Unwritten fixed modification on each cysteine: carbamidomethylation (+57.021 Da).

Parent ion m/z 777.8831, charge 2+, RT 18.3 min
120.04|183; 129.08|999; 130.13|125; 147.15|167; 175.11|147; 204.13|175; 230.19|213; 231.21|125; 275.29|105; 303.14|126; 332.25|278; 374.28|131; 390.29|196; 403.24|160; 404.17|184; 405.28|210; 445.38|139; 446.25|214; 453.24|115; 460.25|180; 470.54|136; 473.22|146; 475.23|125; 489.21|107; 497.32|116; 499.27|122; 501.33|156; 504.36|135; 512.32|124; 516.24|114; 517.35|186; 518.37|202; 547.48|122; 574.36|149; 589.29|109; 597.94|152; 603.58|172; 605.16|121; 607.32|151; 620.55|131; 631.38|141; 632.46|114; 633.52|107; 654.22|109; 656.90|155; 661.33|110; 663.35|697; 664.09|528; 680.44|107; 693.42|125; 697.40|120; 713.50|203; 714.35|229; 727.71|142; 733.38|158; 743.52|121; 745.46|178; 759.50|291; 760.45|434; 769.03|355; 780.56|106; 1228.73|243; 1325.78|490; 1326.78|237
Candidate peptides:
* TKPSSSNCFTLQGK (confident)
Molecular formula: C65H107N19O23S | Theoretical neutral mass: 1553.7508 Da | Matched intensity: 37% | Source protein: DNA-directed RNA polymerase subunit (TGME49_300680, S8FYX7) | Position in protein: 302-315 | Observed mass: 1553.752 Da
Explained peaks: imm. F (120.04), y1-H2O (129.08), y1 (147.15), y2 (204.13), b2 (230.19), y3 (332.25), y4 (445.38), a5 (473.22), b5 (501.33), y12++ (663.35), y6 (693.42), p-H2O++ (769.03), y11 (1228.73), y12 (1325.78), y12 iso1 (1326.78)

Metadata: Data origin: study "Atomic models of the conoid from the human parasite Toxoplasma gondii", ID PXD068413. The analysed material came from Toxoplasma gondii. Proteins were cut into peptides with trypsin. Instrument: Orbitrap Eclipse. Low-resolution MS/MS; allow 0.5 m/z on fragment masses.